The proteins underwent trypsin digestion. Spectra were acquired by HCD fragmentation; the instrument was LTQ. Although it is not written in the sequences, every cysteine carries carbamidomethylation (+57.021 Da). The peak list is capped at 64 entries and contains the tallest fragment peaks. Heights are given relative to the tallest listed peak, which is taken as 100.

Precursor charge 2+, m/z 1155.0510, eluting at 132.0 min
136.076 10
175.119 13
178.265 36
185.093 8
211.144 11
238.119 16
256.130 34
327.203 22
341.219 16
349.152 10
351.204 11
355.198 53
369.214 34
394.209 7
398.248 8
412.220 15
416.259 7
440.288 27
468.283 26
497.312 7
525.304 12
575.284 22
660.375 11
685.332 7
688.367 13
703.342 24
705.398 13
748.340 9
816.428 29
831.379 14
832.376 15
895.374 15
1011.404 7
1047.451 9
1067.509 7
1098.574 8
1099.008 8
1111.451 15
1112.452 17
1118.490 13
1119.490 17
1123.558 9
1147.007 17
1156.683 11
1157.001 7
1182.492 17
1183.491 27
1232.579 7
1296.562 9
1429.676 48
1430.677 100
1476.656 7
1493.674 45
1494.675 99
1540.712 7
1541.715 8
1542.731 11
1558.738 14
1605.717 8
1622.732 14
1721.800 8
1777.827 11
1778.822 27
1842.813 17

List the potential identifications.
IPSAVGYQPTLATDM[+15.9949]GQMQER, 95%

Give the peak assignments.
136.076 = imm. Y, 175.119 = y1, 211.144 = b2, 238.119 = PSA-H2O internal, 256.130 = PSA internal, 341.219 = a4, 349.152 = GYQ internal, 351.204 = b4-H2O, 355.198 = PSAV internal, 369.214 = b4, 412.220 = PSAVG internal, 440.288 = a5, 468.283 = b5, 497.312 = a6, 525.304 = b6, 575.284 = PSAVGY internal, 660.375 = a7, 688.367 = b7, 748.340 = y6, 816.428 = b8, 831.379 = y7-CH4SO, 895.374 = y7, 1047.451 = y9-CH4SO, 1111.451 = y9, 1112.452 = y9 13C, 1118.490 = y10-CH4SO, 1119.490 = y10-CH4SO 13C, 1182.492 = y10, 1429.676 = y13-CH4SO, 1476.656 = y13-NH3, 1493.674 = y13, 1777.827 = y16-CH4SO

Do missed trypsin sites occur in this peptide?
Zero.

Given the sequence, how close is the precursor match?
From the calculated m/z, 1155.0487, an error of +2.0 ppm follows.

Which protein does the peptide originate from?
ATP synthase subunit beta (atpD, Q2K3H0), residues 274 to 294.